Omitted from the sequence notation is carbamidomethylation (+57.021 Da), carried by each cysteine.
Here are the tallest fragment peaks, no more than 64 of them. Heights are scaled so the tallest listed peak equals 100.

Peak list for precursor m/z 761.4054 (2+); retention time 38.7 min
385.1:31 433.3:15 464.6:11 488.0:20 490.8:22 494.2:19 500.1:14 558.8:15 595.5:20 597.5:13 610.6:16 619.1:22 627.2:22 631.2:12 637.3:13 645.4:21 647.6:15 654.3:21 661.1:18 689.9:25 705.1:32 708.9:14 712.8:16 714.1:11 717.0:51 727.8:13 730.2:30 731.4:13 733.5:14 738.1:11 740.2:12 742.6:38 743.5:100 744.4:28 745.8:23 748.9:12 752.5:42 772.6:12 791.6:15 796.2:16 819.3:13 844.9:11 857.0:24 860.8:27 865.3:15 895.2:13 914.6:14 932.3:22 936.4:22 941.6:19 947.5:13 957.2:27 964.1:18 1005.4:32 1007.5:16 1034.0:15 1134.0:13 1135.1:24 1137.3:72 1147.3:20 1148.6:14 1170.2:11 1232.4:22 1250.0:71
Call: VDYLVGTM[+15.9949]IEIPR
Confidence in the match: 95%
Explained intensity: 19% | Bonds covered: 4 of 12 | Organism: Akkermansia muciniphila | Neutral mass: 1520.796 Da
Fragment assignments:
b10 1137.3
p-H2O(2+) 752.5
y3 385.1
b7-H2O 730.2
b11-H2O 1232.4
y5 627.2
y8 932.3
y11(2+) 654.3
b8 895.2

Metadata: Sample: Akkermansia muciniphila ATCC BAA-835. Conditions of this sample: strain: Muc T (ATCC BAA-835); material: cells; genotype: wild type; medium: basal medium with 0.5% purified mucin; time: 15 h. The digesting enzyme was trypsin. Setup: LTQ Orbitrap, CID. Low-resolution MS/MS; allow 0.5 m/z on fragment masses.